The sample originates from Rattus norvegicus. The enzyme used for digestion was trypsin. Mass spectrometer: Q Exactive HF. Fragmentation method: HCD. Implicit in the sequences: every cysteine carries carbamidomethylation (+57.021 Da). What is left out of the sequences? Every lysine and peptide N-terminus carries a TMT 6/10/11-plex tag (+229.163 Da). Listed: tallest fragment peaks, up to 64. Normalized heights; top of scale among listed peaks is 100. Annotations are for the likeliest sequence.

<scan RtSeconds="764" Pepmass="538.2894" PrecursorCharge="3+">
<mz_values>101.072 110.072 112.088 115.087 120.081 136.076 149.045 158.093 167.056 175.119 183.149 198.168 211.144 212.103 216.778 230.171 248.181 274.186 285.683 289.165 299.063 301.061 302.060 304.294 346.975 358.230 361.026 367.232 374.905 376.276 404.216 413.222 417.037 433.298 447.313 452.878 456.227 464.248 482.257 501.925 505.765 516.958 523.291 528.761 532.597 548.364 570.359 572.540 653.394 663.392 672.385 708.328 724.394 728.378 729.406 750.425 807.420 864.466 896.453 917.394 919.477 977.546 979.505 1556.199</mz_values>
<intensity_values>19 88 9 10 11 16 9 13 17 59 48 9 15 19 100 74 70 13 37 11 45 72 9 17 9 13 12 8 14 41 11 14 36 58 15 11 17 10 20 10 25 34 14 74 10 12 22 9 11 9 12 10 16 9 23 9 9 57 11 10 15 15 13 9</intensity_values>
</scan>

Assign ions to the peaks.
376.28 is y1 +K, 433.30 is y2 +G, 570.36 is y3 +H, 285.68 is y3^2, 367.23 is b1 +H, 482.26 is b2 +D, 724.39 is b4 +LE, 413.22 is b5^2 +T, 653.39 is y4-CH4SO, 464.25 is b2-H2O, 289.17 is b3-H2O^2, 807.42 is b5-H2O, 404.22 is b5-H2O^2, 979.51 is b7-CH4SO, 516.96 is p-CH4SO^3, 110.07 is Imm-H, 230.17 is tag ion

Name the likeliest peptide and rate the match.
HDLETAM[Oxidation]HGK
Confidence: 99%
Competing matches: none

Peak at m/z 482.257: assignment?
m/z 482.257 is assigned as b2, that is, the first 2 residues (HD), charge 1+.